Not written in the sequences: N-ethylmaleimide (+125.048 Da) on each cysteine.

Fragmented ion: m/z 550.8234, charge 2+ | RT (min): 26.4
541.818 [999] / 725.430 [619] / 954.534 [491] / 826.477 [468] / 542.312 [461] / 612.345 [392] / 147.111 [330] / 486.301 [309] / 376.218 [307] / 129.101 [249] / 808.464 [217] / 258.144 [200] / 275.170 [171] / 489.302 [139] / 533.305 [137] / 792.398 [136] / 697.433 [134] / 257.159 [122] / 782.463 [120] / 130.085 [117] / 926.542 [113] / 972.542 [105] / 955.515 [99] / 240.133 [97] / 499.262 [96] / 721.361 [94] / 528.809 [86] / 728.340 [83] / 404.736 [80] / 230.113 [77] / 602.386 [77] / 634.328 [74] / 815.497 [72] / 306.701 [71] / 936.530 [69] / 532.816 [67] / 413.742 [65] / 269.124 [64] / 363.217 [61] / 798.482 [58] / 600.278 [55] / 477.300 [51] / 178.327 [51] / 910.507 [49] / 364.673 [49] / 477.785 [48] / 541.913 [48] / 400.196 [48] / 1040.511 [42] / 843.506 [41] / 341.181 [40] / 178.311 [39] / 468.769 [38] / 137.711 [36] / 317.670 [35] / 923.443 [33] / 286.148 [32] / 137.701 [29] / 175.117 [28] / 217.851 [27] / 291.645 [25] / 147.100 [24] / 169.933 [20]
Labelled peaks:
mz,ion
147.111,y1 +K
275.170,y2 +Q
376.218,y3 +T
489.302,y4 +L
602.386,y5 +L
815.497,y7 +NV
486.301,y8²⁺ +R
286.148,b2 +ER
400.196,b3 +N
499.262,b4 +V
612.345,b5 +L
725.430,b6 +L
363.217,b6²⁺
826.477,b7 +T
413.742,b7²⁺
954.534,b8 +Q
129.101,y1-H2O
130.085,y1-NH3
257.159,y2-H2O
258.144,y2-NH3
477.300,y8-H2O²⁺
477.785,y8-NH3²⁺
269.124,b2-NH3
808.464,b7-H2O
404.736,b7-H2O²⁺
936.530,b8-H2O
468.769,b8-H2O²⁺
697.433,a6
798.482,a7
926.542,a8
541.818,precursor-H2O²⁺
542.312,precursor-NH3²⁺
230.113,int TQ
Top candidate: ERNVLLTQK
Match probability: 99%
Alternative assignments: -
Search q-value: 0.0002; Stretches of unproven order: none

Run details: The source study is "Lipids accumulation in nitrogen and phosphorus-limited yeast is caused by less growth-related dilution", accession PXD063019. The study's record names Yarrowia lipolytica and Rhodotorula toruloides. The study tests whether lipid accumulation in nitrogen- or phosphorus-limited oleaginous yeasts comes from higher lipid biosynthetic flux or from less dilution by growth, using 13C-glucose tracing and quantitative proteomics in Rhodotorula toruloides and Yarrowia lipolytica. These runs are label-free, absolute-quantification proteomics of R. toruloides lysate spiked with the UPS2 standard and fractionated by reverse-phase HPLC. Experimental condition: strain: IFO0880; material: cells; method: label-free data-dependent acquisition, Orbitrap Fusion Lumos. Digestion was done with trypsin. Precursor fragmentation: HCD.